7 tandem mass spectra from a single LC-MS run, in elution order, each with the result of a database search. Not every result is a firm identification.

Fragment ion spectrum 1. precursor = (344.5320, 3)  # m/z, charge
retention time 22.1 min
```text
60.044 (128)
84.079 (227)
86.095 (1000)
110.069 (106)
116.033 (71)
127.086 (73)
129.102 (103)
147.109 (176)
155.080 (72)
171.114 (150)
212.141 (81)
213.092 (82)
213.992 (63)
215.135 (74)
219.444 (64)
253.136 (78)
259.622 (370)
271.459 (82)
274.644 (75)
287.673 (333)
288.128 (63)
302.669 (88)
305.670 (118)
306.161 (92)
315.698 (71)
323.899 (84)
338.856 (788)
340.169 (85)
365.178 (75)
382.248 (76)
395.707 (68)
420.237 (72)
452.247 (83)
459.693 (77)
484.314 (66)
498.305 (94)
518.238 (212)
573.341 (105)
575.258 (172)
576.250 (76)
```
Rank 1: KIELHYTK (fair)
Peak identities: {"immonium L/I": 86.095, "immonium H": 110.069, "y1-H2O": 129.102, "y4(2+)": 274.644, "precursor-NH3(3+)": 338.856, "y6(2+)": 395.707, "y7(2+)": 452.247, "b4": 484.314}

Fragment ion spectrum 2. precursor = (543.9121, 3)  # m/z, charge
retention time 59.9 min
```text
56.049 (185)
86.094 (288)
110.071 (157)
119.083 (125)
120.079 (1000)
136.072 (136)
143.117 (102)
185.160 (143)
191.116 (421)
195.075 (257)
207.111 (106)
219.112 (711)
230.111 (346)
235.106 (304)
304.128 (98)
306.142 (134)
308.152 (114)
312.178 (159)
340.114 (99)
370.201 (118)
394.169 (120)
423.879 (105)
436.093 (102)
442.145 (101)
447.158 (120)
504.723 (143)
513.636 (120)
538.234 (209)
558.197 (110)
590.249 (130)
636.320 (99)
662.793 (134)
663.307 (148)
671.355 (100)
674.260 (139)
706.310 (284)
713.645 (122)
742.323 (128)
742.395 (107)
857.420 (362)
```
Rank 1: FASFMSATLSC[+57.0215]DHR (good)
Matched intensity: 53%; Bond coverage: 5 of 13; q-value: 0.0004
Peak identities: {"immonium L/I": 86.094, "immonium H": 110.071, "immonium F": 120.079, "a2": 191.116, "int. SF-CO": 207.111, "b2": 219.112, "int. SF": 235.106, "b3": 306.142, "y2": 312.178, "precursor-NH3(3+)": 538.234, "y11(2+)": 662.793, "y5": 674.260, "y12(2+)": 706.310, "b7": 742.323}

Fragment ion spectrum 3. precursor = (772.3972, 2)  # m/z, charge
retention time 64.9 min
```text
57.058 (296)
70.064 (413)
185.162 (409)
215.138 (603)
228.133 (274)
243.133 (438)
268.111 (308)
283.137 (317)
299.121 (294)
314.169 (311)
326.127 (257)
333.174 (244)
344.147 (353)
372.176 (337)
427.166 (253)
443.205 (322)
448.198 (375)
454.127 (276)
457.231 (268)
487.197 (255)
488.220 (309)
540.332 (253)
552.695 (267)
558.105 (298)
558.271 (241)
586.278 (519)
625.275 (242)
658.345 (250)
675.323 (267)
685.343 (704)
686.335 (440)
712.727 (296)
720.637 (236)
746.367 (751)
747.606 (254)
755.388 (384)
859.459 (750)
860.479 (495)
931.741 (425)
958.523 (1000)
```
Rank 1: LEEDVVIANLDADK (firm)
Matched intensity: 48%; Bond coverage: 9 of 13; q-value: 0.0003
Peak identities: {"a2": 215.138, "int. NL": 228.133, "b2": 243.133, "int. DVV": 314.169, "y3": 333.174, "int. EDV": 344.147, "b3": 372.176, "y4": 448.198, "b4": 487.197, "b5": 586.278, "y6": 675.323, "b6": 685.343, "y7": 746.367, "y8": 859.459, "y9": 958.523}

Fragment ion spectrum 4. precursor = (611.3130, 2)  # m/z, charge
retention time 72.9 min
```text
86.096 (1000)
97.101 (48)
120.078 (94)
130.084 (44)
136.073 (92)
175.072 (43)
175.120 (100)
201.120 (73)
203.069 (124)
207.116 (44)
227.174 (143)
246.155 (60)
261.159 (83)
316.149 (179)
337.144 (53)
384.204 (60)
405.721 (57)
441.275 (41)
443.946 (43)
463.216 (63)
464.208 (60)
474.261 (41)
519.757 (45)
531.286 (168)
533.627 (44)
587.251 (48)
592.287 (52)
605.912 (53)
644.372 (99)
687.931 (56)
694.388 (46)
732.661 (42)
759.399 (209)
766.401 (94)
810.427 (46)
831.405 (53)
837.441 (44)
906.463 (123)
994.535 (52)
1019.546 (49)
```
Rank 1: SDLFDIGEVAR (firm)
Matched intensity: 63%; Bond coverage: 8 of 10; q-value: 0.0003
Peak identities: {"immonium L/I": 86.096, "immonium F": 120.078, "a2": 175.072, "y1": 175.120, "b2": 203.069, "y2": 246.155, "int. LF": 261.159, "b3": 316.149, "b4": 463.216, "y4": 474.261, "y5": 531.286, "y6": 644.372, "y7": 759.399, "y8": 906.463, "y9": 1019.546}

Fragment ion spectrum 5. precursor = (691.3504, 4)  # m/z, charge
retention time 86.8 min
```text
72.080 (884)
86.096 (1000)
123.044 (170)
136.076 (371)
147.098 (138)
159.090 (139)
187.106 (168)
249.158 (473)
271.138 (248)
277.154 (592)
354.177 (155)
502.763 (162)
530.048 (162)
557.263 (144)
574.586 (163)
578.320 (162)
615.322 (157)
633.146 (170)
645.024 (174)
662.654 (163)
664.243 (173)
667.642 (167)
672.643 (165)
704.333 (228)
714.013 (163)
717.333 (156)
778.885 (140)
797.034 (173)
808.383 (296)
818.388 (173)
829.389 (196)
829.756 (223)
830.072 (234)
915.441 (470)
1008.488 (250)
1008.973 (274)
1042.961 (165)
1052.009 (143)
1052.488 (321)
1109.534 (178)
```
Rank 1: IYVGNLSWDVDNGRLEQVFSEHGK (good)
Matched intensity: 55%; Bond coverage: 8 of 23; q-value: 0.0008
Peak identities: {"immonium V": 72.080, "immonium L/I": 86.096, "immonium Y": 136.076, "immonium W": 159.090, "y2-NH3": 187.106, "a2": 249.158, "int. VGN": 271.138, "b2": 277.154, "y9(3+)": 354.177, "y5": 557.263, "y6": 704.333, "y14(2+)": 808.383, "y16(2+)": 915.441, "y17(2+)": 1008.488, "y18(2+)": 1052.009}

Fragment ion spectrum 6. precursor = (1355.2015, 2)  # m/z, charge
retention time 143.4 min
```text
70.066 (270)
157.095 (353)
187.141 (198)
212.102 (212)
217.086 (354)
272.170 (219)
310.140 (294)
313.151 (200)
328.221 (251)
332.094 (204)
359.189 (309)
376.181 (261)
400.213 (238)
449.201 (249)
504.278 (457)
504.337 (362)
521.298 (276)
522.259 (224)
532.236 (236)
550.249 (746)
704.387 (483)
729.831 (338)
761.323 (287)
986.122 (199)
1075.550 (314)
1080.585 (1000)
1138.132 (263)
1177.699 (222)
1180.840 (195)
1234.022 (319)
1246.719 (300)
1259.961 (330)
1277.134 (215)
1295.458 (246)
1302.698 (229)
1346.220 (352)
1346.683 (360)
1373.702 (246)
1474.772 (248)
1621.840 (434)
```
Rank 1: GVYETPGGTILFTAVQELESLTLDR (good)
Matched intensity: 55%; Bond coverage: 10 of 24; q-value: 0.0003
Peak identities: {"immonium P": 70.066, "b2": 157.095, "int. PGG": 212.102, "int. TPGG": 313.151, "int. TIL": 328.221, "b4": 449.201, "y4": 504.278, "b5-H2O": 532.236, "b5": 550.249, "y6": 704.387, "y9": 1075.550, "y20(2+)": 1080.585, "y23(2+)": 1277.134, "y11": 1302.698, "precursor-H2O(2+)": 1346.220, "precursor-NH3(2+)": 1346.683, "y12": 1373.702, "y13": 1474.772, "y14": 1621.840}

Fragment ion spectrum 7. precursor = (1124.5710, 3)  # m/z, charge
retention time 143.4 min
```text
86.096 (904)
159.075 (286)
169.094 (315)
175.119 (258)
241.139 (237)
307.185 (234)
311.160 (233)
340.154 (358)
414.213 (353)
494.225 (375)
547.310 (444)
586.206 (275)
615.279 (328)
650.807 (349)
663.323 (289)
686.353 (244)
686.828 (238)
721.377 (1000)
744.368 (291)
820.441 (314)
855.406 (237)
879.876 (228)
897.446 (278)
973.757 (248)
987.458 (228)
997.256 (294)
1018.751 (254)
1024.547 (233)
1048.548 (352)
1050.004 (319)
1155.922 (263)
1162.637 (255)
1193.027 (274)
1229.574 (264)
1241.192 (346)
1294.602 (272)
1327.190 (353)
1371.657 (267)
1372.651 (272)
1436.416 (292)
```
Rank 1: HVTFSTADGALEAAPAMGIADAILDLVSSGTTLR (good)
Matched intensity: 50%; Bond coverage: 10 of 33; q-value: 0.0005
Peak identities: {"immonium L/I": 86.096, "int. GT": 159.075, "int. AP": 169.094, "y1": 175.119, "b10(2+)": 494.225, "y5": 547.310, "b12(2+)": 615.279, "b13(2+)": 650.807, "y7": 721.377, "b7": 744.368, "y8": 820.441, "b18-H2O(2+)": 855.406, "b10": 987.458, "y10": 1048.548, "b12": 1229.574, "b14": 1371.657, "b14 M+1": 1372.651}

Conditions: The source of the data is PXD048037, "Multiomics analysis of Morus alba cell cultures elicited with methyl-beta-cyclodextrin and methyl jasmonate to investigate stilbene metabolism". Sample from Morus alba. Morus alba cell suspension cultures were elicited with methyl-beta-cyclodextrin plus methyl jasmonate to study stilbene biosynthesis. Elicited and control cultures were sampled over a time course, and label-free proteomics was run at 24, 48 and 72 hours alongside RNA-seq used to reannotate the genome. Conditions of this sample: material: suspension culture cells; extract: total protein, phenol extraction, tryptic digest. Proteins were proteolysed with trypsin. Spectra from 6550 iFunnel Q-TOF LC/MS, fragmentation method CID.